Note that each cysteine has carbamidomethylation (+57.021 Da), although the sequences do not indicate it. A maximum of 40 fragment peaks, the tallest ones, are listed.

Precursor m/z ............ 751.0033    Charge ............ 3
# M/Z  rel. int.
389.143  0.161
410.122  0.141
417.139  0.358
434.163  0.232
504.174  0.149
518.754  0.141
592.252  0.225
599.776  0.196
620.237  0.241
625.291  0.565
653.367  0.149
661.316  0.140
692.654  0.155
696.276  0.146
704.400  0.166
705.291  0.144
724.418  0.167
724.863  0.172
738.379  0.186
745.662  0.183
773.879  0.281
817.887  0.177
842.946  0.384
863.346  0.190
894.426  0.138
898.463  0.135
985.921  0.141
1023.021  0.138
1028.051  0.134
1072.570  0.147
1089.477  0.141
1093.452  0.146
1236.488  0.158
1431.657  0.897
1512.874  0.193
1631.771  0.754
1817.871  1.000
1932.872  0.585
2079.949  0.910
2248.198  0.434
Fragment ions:
  1817.871 y15
  2079.949 y17
  1431.657 y12
  1631.771 y14
  1932.872 y16
  625.291 y5
  417.139 b4-NH3
  620.237 b5
  434.163 b4
  592.252 a5
  738.379 y6
  389.143 internal DWS
Putative peptide: GNFDWSLSFGWESLPDHEK [0.90]
Molecular formula: C104H139N25O32 | Theoretical neutral mass: 2250.0018 Da | Error: -6.1 ppm | Bond coverage: 7 of 18 | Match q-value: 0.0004 | Order not shown by the fragments: G1-N2, S6-L7, S8-S13, P15-K19

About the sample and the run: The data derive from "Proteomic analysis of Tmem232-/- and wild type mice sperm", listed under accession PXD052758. The sample was prepared from Mus musculus. The sample: material: sperm from caudal epididymis; time: 8 weeks old; multiplexed genotypes: Tmem232 knockout and wild type. Cleavage enzyme: trypsin. For these measurements the instrument was timsTOF Pro. Fragments with a clear isotope pattern were recalculated as singly charged ions.